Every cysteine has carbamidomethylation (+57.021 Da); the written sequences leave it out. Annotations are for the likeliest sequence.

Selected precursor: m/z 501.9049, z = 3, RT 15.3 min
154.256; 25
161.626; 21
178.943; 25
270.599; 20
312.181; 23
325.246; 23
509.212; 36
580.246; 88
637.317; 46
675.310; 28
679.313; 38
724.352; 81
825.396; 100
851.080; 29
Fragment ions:
y2 +HR	312.181
y5 +STH	637.317
y6 +S	724.352
y7 +T	825.396
b4	509.212
b5 +A	580.246
b6 +V	679.313
y12-NH3++	675.310
Top hit: HQDQAVTSSTHHR
Est. probability: 99%
Modified residues: none; Elemental formula: C60H94N24O22; Error: -3.0 ppm; Bonds covered: 6 of 12; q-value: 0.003; Measured neutral mass: 1502.693 Da; Stretches of unproven order: H1-Q4, S9-H11, H12-R13

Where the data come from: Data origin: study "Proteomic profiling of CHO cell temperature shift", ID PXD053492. Taxonomy: Cricetulus griseus. Conditions of this sample: strain: CHO-K1 (monoclonal antibody producing); material: cells; medium: SFM-II; treatment: temperature shift to 31 °C. The peptides result from digestion with trypsin. Recorded with HCD fragmentation (instrument: Orbitrap Eclipse).